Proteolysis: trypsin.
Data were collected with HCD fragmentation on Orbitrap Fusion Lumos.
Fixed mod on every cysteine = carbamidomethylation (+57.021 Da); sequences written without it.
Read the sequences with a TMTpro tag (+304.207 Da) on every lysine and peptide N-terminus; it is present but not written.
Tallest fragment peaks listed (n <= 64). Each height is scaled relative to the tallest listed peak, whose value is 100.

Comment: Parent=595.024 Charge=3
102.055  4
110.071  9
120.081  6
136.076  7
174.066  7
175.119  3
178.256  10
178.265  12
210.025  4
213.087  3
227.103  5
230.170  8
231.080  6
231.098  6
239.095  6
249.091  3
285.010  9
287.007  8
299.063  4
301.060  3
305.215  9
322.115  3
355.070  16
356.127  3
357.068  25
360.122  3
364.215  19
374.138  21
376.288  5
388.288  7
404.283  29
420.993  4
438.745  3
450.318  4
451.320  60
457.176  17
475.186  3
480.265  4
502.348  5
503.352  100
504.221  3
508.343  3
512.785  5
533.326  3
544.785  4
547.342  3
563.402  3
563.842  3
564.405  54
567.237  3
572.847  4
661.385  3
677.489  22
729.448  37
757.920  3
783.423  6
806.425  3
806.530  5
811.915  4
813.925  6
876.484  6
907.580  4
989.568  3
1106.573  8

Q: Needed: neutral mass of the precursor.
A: 1782.050 Da, where the mass equals 3 times (m/z − 1.00728).

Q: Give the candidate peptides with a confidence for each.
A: VVPEM(ox)TEILK (almost certain, 99%)

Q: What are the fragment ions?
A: 451.32 is y1+ | 564.41 is y2+ | 677.49 is y3+ | 806.53 is y4+ | 907.58 is y5+ | 404.28 is b1+ | 503.35 is b2+ | 729.45 is b4+ | 876.48 is b5+ | 1106.57 is b7+ | 376.29 is a1+ | 213.09 is int. TE-H2O | 227.10 is int. PE | 231.08 is int. M(ox)T-H2O | 231.10 is int. TE | 249.09 is int. M(ox)T | 356.13 is int. PEM(ox)-H2O | 374.14 is int. PEM(ox) | 475.19 is int. PEM(ox)T | 102.06 is immonium E | 305.22 is tag ion

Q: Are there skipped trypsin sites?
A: No, none.

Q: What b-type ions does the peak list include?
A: b1, b2, b4, b5 and b7.